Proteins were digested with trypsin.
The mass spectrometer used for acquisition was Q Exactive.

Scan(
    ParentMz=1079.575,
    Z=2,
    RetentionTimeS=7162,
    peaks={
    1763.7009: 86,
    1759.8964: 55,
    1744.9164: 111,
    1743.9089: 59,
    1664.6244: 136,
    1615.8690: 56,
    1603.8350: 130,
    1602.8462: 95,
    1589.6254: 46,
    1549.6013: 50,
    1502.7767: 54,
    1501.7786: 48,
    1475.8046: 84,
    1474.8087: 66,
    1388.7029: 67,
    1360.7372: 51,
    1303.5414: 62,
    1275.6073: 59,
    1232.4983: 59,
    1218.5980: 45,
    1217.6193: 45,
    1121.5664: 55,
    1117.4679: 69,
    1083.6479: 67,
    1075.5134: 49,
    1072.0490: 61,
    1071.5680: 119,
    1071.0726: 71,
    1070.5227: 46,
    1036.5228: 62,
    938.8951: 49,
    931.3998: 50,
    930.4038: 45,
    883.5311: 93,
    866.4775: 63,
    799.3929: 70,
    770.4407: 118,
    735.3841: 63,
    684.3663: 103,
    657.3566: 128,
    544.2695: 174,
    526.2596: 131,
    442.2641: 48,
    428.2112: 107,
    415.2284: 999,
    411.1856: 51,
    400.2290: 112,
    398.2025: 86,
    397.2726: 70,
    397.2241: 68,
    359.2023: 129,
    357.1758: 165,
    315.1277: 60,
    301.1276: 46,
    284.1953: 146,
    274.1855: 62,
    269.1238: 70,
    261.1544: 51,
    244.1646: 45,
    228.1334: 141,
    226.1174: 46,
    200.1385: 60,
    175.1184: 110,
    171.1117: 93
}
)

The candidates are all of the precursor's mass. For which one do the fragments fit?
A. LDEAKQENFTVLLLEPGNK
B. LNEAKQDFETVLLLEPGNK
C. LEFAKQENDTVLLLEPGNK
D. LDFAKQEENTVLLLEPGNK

B fits best. Number of matched b and y ions: 12 for A, 18 for B, 12 for C and 12 for D.

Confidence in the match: high, 85%
Runners-up: INEAKQDFETVLLLEPGNK (very low, 10%)
Peak assignments, taking the likeliest candidate: a2+ (200.1385), b2+ (228.1334), y2+ (261.1544), internal PGN (269.1238), internal NEA (315.1277), b3+ (357.1758), y4-NH3+ (398.2025), b4-NH3+ (411.1856), y4+ (415.2284), b4+ (428.2112), y5-H2O+ (526.2596), y5+ (544.2695), y6+ (657.3566), b6+ (684.3663), y7+ (770.4407), b7+ (799.3929), y8+ (883.5311), parent-NH3++ (1071.0726), parent-NH3++ M+1 (1071.5680), b9+ (1075.5134), y10+ (1083.6479), b11+ (1275.6073), b12+ (1388.7029), b13+ (1501.7786), b13+ M+1 (1502.7767), y14+ (1602.8462), b15+ (1743.9089), b15+ M+1 (1744.9164)